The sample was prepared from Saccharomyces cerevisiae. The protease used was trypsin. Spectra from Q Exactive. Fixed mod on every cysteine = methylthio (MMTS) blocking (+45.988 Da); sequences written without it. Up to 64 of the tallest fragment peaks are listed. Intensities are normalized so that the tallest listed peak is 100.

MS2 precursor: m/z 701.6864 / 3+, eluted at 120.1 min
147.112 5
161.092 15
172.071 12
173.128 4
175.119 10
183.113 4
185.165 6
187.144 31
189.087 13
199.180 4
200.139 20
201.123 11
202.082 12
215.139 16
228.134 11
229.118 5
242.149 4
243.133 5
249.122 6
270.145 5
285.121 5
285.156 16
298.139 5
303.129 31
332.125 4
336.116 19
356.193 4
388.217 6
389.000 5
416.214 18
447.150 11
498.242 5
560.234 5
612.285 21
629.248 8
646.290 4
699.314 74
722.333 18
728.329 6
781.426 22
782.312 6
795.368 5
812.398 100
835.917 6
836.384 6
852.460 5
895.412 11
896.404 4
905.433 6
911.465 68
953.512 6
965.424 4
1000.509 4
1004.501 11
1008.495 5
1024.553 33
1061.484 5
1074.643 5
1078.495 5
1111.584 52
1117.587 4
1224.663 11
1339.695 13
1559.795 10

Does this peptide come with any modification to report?
The answer is no.

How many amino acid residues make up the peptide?
A total of 19 residues.

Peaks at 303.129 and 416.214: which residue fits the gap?
Subtraction gives 113.085, which matches the residue mass of leucine or isoleucine (L/I) (113.084).

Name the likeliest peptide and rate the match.
TSNLQGYDLSLVLSNGHER - very strong, 99%

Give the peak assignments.
a2+ at 161.092, int(NG) at 172.071, int(LS-CO) at 173.128, y1+ at 175.119, int(LS-H2O) at 183.113, b2+ at 189.087, int(NL-CO) at 200.139, int(LS) at 201.123, int(SN) at 202.082, int(NL) at 228.134, int(DL) at 229.118, int(LQ) at 242.149, b3-H2O+ at 285.121, b3+ at 303.129, int(GYD) at 336.116, int(NLQ) at 356.193, a4+ at 388.217, b4+ at 416.214, y4+ at 498.242, y5+ at 612.285, y6+ at 699.314, y7-NH3+ at 795.368, y7+ at 812.398, y15-NH3++ at 835.917, y8+ at 911.465, y9+ at 1024.553, b10-H2O+ at 1061.484, y10+ at 1111.584, y11+ at 1224.663, y12+ at 1339.695